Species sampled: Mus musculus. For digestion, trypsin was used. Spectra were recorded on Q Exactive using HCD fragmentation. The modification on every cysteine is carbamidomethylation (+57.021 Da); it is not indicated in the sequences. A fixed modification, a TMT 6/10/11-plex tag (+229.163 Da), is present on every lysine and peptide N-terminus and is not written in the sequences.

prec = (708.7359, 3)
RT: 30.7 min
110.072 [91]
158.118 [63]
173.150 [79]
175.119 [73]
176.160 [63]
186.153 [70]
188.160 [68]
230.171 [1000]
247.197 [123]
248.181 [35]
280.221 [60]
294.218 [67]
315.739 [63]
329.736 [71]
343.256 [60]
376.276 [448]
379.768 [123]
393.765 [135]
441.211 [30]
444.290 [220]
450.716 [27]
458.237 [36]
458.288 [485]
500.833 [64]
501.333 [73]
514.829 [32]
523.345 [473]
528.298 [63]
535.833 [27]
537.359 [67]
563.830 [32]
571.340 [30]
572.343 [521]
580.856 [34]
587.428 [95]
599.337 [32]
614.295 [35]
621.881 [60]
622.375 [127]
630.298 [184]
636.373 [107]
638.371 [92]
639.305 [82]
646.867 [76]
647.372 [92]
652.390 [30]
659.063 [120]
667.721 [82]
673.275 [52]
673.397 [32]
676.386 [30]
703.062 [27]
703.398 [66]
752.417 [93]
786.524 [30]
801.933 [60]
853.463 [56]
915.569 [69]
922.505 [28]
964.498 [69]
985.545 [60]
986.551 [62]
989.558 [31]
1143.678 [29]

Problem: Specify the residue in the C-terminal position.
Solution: Lysine [K].

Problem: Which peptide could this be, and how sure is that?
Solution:
* KAQEIDQTNDFK	secure

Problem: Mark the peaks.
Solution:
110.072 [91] ?
158.118 [63] ?
173.150 [79] ?
175.119 [73] ?
176.160 [63] ?
186.153 [70] ?
188.160 [68] ?
230.171 [1000] tag ion
247.197 [123] ?
248.181 [35] ?
280.221 [60] ?
294.218 [67] b1^2
315.739 [63] ?
329.736 [71] b2^2
343.256 [60] ?
376.276 [448] y1
379.768 [123] ?
393.765 [135] b3^2
441.211 [30] ?
444.290 [220] ?
450.716 [27] ?
458.237 [36] ?
458.288 [485] b4^2
500.833 [64] ?
501.333 [73] ?
514.829 [32] b5^2
523.345 [473] y2
528.298 [63] ?
535.833 [27] ?
537.359 [67] ?
563.830 [32] b6-17^2
571.340 [30] ?
572.343 [521] b6^2
580.856 [34] ?
587.428 [95] b1
599.337 [32] ?
614.295 [35] ?
621.881 [60] ?
622.375 [127] ?
630.298 [184] ?
636.373 [107] b7^2
638.371 [92] y3
639.305 [82] ?
646.867 [76] ?
647.372 [92] ?
652.390 [30] ?
659.063 [120] ?
667.721 [82] ?
673.275 [52] ?
673.397 [32] ?
676.386 [30] ?
703.062 [27] precursor-17^3
703.398 [66] precursor-17^3 13C
752.417 [93] y4
786.524 [30] b3
801.933 [60] ?
853.463 [56] y5
915.569 [69] b4
922.505 [28] ?
964.498 [69] y6-17
985.545 [60] ?
986.551 [62] ?
989.558 [31] ?
1143.678 [29] b6

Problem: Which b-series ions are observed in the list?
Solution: b1, b2, b3, b4, b5, b6 and b7.

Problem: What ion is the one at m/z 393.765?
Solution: m/z 393.765: b3^2, the first 3 residues (KAQ), charge 2+.